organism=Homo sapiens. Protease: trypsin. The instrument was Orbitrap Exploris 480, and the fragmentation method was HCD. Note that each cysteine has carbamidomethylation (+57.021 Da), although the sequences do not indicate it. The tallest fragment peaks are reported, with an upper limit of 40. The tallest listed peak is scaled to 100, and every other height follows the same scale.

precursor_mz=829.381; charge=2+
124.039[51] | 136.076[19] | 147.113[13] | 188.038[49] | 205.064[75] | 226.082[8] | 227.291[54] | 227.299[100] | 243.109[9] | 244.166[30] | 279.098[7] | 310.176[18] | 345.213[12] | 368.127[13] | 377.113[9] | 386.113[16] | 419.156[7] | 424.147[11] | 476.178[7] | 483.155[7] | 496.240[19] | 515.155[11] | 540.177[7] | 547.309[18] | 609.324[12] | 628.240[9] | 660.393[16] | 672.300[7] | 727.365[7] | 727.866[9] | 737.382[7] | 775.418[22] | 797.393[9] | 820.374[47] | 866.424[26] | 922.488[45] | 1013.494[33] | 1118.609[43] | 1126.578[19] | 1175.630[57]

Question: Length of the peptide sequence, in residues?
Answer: 13 residues in total.

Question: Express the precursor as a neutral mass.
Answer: Mass (neutral) 1656.747 Da, computed as (m/z − 1.00728) × 2.

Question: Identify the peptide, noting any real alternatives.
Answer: QNCELFEQLGEYK
Confidence: 99%

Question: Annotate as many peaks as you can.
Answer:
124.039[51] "?" | 136.076[19] "imm. Y" | 147.113[13] "y_1" | 188.038[49] "?" | 205.064[75] "?" | 226.082[8] "b_2-NH3" | 227.291[54] "?" | 227.299[100] "?" | 243.109[9] "b_2" | 244.166[30] "?" | 279.098[7] "?" | 310.176[18] "y_2" | 345.213[12] "?" | 368.127[13] "?" | 377.113[9] "?" | 386.113[16] "b_3-NH3" | 419.156[7] "?" | 424.147[11] "?" | 476.178[7] "?" | 483.155[7] "?" | 496.240[19] "y_4" | 515.155[11] "b_4-NH3" | 540.177[7] "?" | 547.309[18] "?" | 609.324[12] "y_5" | 628.240[9] "b_5-NH3" | 660.393[16] "?" | 672.300[7] "?" | 727.365[7] "?" | 727.866[9] "?" | 737.382[7] "y_6" | 775.418[22] "?" | 797.393[9] "?" | 820.374[47] "prec-H2O++" | 866.424[26] "y_7" | 922.488[45] "?" | 1013.494[33] "y_8" | 1118.609[43] "?" | 1126.578[19] "y_9" | 1175.630[57] "?"

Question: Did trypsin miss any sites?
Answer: Zero missed sites.

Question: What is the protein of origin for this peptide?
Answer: Albumin (ALB, P02768), residues 414 to 426.